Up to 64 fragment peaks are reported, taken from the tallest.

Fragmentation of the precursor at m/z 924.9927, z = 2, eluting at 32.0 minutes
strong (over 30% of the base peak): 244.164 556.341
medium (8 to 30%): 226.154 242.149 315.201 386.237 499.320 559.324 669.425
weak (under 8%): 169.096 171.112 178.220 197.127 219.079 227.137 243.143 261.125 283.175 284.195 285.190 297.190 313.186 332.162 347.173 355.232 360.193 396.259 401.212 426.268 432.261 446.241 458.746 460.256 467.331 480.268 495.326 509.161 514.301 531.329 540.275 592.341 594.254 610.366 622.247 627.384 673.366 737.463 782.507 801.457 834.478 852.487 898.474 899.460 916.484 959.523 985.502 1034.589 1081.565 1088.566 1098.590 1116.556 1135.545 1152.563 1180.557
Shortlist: {"KAM(+15.99)LVNKDC(+47.98)IIGLAAPK": 0.90}
Mods: oxidation on M3 and trioxidation on C9 | Chemical formula: C79H141N21O25S2 | Precursor mass error: -7.6 ppm | Share of listed intensity explained: 84% | Protein: Homogentisate 1,2-dioxygenase (Fjoh_0728, A5FM05) | Precursor neutral mass: 1847.971 Da | Order taken from the database: K1-M3, P16-K17
Matched peaks:
169.096 → internal AP
171.112 → internal IG
219.079 → internal AM(+15.99)
226.154 → y2-H2O
227.137 → y2-NH3
242.149 → internal GLA
243.143 → internal NK
244.164 → y2
261.125 → internal M(+15.99)L
283.175 → b3-CH4SO
284.195 → internal IIG
297.190 → y3-H2O
313.186 → internal GLAA
315.201 → y3
332.162 → internal AM(+15.99)L
347.173 → b3
355.232 → internal IGLA
360.193 → internal M(+15.99)LV
386.237 → y4
396.259 → b4-CH4SO
432.261 → a4
458.746 → b8^2
460.256 → b4
495.326 → b5-CH4SO
499.320 → y5
509.161 → internal NKDC(+47.98)
531.329 → a5
556.341 → y6
559.324 → b5
669.425 → y7
673.366 → b6
737.463 → b7-CH4SO
782.507 → y8
801.457 → b7
852.487 → b8-CH4SO
898.474 → b8-H2O
899.460 → b8-NH3
916.484 → b8
1152.563 → a10
1180.557 → b10

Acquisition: The sample analysed here came from Flavobacterium johnsoniae UW101. Sample conditions: strain: UW101; material: soluble fraction; extract: SDS-PAGE gel bands, trypsin digest. Protein digestion was performed with trypsin. Data were collected on Orbitrap Fusion Lumos.